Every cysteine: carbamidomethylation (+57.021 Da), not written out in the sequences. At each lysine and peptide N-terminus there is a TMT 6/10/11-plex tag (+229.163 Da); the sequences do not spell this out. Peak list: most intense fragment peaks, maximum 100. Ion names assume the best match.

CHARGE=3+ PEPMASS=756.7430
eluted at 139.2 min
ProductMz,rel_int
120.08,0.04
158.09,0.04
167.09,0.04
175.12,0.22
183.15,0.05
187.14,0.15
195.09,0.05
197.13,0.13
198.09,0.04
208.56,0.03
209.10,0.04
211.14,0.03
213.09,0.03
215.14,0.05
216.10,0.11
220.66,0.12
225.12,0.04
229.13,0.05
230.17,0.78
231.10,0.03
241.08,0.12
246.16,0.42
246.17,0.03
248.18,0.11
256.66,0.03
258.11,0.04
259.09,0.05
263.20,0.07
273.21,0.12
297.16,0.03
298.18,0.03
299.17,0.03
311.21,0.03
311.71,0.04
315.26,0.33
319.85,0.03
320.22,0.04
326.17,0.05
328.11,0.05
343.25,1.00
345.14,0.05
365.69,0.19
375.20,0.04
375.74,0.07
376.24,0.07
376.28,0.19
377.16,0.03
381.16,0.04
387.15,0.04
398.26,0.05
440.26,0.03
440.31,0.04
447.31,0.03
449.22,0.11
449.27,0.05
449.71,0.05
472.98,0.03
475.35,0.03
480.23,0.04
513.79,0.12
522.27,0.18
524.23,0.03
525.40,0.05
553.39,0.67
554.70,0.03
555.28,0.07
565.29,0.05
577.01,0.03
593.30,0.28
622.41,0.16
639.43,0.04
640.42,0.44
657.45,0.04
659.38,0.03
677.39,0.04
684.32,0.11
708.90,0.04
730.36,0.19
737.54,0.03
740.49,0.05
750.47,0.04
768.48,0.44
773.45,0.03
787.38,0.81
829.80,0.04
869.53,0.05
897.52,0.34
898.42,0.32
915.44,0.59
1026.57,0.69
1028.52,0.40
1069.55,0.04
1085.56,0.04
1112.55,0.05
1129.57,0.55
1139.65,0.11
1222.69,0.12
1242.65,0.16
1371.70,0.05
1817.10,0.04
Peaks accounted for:
m/z 175.12: y1
m/z 246.16: y2
m/z 375.20: y3
m/z 522.27: y4
m/z 593.30: y5
m/z 297.16: y5++
m/z 730.36: y6
m/z 365.69: y6++
m/z 787.38: y7
m/z 915.44: y8
m/z 1028.52: y9
m/z 1129.57: y10
m/z 565.29: y10++
m/z 1242.65: y11
m/z 1371.70: y12
m/z 343.25: b1
m/z 440.31: b2
m/z 553.39: b3
m/z 640.42: b4
m/z 768.48: b5
m/z 897.52: b6
m/z 1026.57: b7
m/z 1139.65: b8
m/z 158.09: y1-NH3
m/z 229.13: y2-NH3
m/z 898.42: y8-NH3
m/z 449.22: y8-H2O++
m/z 449.71: y8-NH3++
m/z 1112.55: y10-NH3
m/z 622.41: b4-H2O
m/z 750.47: b5-H2O
m/z 1222.69: b9-H2O
m/z 315.26: a1
m/z 525.40: a3
m/z 740.49: a5
m/z 869.53: a6
m/z 167.09: int GH-CO
m/z 183.15: int PL-CO
m/z 187.14: int IT-CO
m/z 195.09: int GH
m/z 197.13: int IT-H2O
m/z 198.09: int SQ-H2O
m/z 209.10: int HA
m/z 211.14: int PL
m/z 215.14: int IT
m/z 216.10: int SQ
m/z 231.10: int EE-CO
m/z 241.08: int EE-H2O
m/z 258.11: int QE
m/z 259.09: int EE
m/z 298.18: int PLS
m/z 299.17: int LQG
m/z 345.14: int SQE
m/z 387.15: int QEE
m/z 555.28: int PLSQE
m/z 684.32: int PLSQEE
m/z 120.08: F immonium
m/z 230.17: cleaved tag
Sequences that fit: {"IPLSQEEITLQGHAFEAR": "secure, 99%"}
Mods: only the fixed ones
Chemical formula: C98[13C]4H163N26[15N]O31
Intensity explained: 85%
Backbone bonds with an ion: 17 of 17
Species: Homo sapiens

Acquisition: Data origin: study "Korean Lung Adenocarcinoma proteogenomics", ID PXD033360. Sample source (organism): Homo sapiens. The sample: material: lung tissue; clinical group: never-smoker lung adenocarcinoma without EGFR or ALK alteration; extract: tryptic peptides, high-pH reversed-phase fraction, global proteome; fraction: 12. Digestion enzyme: trypsin. For these measurements the instrument was Q Exactive and fragmentation was done by HCD.